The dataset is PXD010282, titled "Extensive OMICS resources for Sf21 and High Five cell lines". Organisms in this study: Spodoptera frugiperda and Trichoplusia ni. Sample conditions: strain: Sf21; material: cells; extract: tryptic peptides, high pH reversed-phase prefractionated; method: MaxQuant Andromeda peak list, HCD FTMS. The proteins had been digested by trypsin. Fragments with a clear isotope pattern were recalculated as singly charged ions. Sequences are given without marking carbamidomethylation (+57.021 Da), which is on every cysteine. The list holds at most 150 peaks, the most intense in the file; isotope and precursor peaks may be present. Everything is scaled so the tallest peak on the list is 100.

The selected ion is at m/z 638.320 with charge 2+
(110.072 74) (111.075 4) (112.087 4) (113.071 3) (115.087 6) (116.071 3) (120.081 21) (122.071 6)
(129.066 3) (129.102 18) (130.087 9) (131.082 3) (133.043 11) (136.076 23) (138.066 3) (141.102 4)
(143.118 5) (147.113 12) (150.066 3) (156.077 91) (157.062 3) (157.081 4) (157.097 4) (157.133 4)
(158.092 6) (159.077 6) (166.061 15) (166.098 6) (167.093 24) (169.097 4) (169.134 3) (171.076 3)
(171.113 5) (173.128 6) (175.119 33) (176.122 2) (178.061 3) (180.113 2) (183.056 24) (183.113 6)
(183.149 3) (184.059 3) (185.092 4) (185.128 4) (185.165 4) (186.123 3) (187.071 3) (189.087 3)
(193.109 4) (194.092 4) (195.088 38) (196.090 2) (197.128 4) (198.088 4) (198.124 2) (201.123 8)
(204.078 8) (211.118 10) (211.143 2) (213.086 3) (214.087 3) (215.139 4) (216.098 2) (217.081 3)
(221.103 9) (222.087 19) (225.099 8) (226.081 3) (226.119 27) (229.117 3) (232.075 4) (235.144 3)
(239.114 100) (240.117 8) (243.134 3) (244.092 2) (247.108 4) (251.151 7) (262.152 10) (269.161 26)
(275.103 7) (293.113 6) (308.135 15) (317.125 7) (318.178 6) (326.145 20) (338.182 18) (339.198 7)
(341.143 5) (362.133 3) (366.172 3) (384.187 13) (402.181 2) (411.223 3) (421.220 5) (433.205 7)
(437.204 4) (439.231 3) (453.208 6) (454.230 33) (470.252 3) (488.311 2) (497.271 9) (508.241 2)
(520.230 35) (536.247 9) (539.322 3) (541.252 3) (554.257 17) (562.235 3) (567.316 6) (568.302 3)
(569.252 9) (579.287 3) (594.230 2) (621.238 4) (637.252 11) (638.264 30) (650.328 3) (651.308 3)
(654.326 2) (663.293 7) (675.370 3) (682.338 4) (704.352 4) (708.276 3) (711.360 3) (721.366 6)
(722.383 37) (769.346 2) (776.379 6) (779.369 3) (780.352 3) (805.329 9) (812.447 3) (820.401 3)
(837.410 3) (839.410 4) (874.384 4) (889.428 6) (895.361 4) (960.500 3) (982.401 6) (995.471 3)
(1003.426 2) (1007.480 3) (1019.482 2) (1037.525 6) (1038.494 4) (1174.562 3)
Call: THSIDPQLDLH
ID confidence: 99%
Elemental formula: C55H86N16O19
Monoisotopic mass: 1274.6255 Da
Intensity explained: 42%
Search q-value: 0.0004
Protein: Protein mini spindles isoform X1 (LOC118270971, A0A9R0DS53)
Location: 1986-1996
Species: Spodoptera frugiperda
Precursor neutral mass: 1274.625 Da
Termini: one end was not made by the enzyme
Interpreted peaks:
b_2 239.114
y_1 156.077
imm(H) 110.072
y_6 722.383
int IDPQ 454.230
y_2 269.161
b_3 326.145
int HSI 338.182
b_5 554.257
b_3-H2O 308.135
y_3 384.187
a_2 211.118
b_2-H2O 221.103
y_4 497.271
b_5-H2O 536.247
b_2 iso1 240.117
y_2-H2O 251.151
int PQLDL 567.316
y_9 1037.525
int HSID 453.208
b_4-H2O 421.220
int DPQ 341.143
y_1 iso1 157.081
imm(H) iso1 111.075
y_7 837.410
y_1-H2O 138.066
b_4 439.231
b_6 651.308
y_10-NH3++ 579.287
b_9 1007.480
b_7 779.369